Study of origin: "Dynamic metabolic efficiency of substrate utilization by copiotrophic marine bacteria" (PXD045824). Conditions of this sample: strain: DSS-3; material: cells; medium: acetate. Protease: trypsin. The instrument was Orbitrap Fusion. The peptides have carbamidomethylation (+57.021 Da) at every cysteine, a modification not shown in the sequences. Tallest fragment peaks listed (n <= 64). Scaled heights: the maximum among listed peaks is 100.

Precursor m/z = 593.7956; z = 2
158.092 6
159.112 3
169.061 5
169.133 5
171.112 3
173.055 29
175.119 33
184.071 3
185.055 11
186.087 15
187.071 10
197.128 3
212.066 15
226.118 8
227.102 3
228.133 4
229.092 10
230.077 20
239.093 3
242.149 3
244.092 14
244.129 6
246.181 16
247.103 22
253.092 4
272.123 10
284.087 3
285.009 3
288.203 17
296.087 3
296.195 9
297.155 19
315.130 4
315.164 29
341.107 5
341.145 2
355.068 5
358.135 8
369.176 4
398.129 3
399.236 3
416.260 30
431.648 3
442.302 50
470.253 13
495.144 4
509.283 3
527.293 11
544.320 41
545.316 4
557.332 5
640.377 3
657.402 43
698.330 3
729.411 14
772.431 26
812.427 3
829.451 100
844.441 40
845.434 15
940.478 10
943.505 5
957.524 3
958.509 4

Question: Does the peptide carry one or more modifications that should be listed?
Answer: No.

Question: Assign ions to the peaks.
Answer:
175.119: y1
288.203: y2
416.260: y3
544.320: y4
657.402: y5
772.431: y6
829.451: y7
173.055: b2
230.077: b3
358.135: b4
158.092: y1-NH3
399.236: y3-NH3
527.293: y4-NH3
640.377: y5-NH3
812.427: y7-NH3
940.478: y8-NH3
470.253: y8-H2O^2+
212.066: b3-H2O
341.107: b4-NH3
398.129: b5-NH3
186.087: int. GQ
242.149: int. IQ

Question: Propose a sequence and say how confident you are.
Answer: DGGQGDIQQLR
Probability: 0.99